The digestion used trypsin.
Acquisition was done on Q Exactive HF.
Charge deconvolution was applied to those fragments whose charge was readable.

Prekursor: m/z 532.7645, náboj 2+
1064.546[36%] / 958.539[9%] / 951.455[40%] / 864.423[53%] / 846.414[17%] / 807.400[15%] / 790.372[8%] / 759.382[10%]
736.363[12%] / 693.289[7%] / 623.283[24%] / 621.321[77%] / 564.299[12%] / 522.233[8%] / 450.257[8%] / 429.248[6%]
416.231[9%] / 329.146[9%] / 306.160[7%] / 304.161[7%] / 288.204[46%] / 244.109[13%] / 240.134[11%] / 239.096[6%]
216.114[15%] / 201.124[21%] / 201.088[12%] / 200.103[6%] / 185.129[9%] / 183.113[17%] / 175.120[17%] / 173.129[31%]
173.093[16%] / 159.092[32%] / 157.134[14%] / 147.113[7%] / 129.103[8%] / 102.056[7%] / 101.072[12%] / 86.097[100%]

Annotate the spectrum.
86.097,immonium L/I
101.072,immonium Q
102.056,immonium E
173.093,a2
175.120,y1
201.088,b2
306.160,y2
329.146,b3
522.233,y4
623.283,y5
736.363,y6
846.414,y7-H2O
864.423,y7

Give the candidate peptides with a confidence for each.
AEQITSEMR [good, 90%]

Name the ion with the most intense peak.
The ion observed at m/z 86.097 is immonium L/I. It represents the immonium ion of leucine or isoleucine.

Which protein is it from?
Biotin carboxylase (SMACR_09567, A0A8S8ZG96), residues 2227 to 2235.

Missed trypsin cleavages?
Zero.

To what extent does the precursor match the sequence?
The deviation from the calculated m/z of 532.7557 is +16.6 ppm.